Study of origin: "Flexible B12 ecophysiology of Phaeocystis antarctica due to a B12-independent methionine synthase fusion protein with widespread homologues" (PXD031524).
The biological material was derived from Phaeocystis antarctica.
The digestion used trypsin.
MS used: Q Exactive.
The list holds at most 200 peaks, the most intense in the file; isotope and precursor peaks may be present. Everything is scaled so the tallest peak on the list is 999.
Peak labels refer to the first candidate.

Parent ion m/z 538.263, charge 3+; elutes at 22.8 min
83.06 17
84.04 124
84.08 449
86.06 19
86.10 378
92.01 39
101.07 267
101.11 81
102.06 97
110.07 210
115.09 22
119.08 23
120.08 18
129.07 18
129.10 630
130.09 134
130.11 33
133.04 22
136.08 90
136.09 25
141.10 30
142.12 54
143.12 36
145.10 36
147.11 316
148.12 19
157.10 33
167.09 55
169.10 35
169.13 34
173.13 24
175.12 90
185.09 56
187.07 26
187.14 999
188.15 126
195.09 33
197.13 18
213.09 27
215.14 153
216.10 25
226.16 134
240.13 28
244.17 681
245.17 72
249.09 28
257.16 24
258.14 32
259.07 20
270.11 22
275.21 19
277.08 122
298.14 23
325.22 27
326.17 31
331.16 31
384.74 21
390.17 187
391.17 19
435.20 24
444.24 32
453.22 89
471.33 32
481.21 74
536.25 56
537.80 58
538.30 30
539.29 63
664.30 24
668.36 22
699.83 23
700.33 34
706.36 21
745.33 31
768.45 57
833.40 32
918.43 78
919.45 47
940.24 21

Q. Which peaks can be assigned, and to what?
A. 147.11 = y1 +K, 435.20 = y3 +C[Carbamidomethyl]Q, 536.25 = y4 +T, 706.36 = y6 +GI, 918.43 = y8 +PD, 664.30 = y12++, 699.83 = y13++ +A, 215.14 = b2 +TI, 129.10 = y1-H2O, 130.09 = y1-NH3, 257.16 = y2-H2O, 258.14 = y2-NH3, 197.13 = b2-H2O, 187.14 = a2, 270.11 = PDG internal, 84.04 = Q-NH3 immonium, 84.08 = K-NH3 immonium, 86.10 = L/I immonium, 101.07 = Q immonium, 101.11 = K immonium, 110.07 = H immonium, 133.04 = C(cam) immonium, 130.11 = y1-H2O iso1, 148.12 = y1 iso1, 188.15 = a2 iso1

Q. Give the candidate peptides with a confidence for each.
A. {"TIASQGHPDGITC[Carbamidomethyl]QK": "firm, 99%"}